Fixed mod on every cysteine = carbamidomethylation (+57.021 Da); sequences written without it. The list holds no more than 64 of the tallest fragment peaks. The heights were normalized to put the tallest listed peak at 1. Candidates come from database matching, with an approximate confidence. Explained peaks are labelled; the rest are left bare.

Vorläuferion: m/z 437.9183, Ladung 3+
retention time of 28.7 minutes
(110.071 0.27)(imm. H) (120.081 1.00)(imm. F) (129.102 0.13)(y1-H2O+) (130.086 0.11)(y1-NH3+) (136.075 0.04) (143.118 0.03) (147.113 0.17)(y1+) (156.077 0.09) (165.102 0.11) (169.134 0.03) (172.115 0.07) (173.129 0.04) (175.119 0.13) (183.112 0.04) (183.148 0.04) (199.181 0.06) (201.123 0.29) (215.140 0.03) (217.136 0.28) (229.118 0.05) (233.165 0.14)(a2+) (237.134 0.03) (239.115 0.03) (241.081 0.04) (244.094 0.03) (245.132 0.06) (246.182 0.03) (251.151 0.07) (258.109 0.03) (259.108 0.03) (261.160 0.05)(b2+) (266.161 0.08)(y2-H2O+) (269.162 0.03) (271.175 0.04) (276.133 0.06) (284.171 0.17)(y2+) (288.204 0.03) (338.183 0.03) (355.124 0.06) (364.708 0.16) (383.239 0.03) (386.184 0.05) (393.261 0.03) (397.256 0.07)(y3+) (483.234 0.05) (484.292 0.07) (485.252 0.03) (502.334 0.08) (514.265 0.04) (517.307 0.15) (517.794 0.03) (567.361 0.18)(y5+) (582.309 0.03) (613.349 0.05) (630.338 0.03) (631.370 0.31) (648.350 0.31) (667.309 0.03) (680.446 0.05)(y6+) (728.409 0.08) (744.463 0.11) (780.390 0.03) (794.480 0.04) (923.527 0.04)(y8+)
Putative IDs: {"LFQENLGLLHK": "99%"}
Elemental formula: C61H98N16O16
Calculated monoisotopic mass: 1310.7347 Da
Bond coverage: 7 of 10
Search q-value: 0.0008
Source protein: Pleckstrin homology domain-containing family M member 2 (PLEKHM2, Q8IWE5)
Precursor neutral mass: 1310.733 Da
Stretches of unproven order: L1-F2, E4-N5, G7-L8

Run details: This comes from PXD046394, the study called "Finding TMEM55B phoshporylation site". Species: Homo sapiens. Recorded for this sample: strain: U2OS; material: cells; genotype: TMEM55B wild type-GFP expression (adenovirus); treatment: sodium arsenite; dose: 300 µM; time: 2 h; extract: GFP pull-down, gel band, chymotrypsin digest. Acquisition details: instrument Orbitrap Fusion Lumos, fragmentation HCD.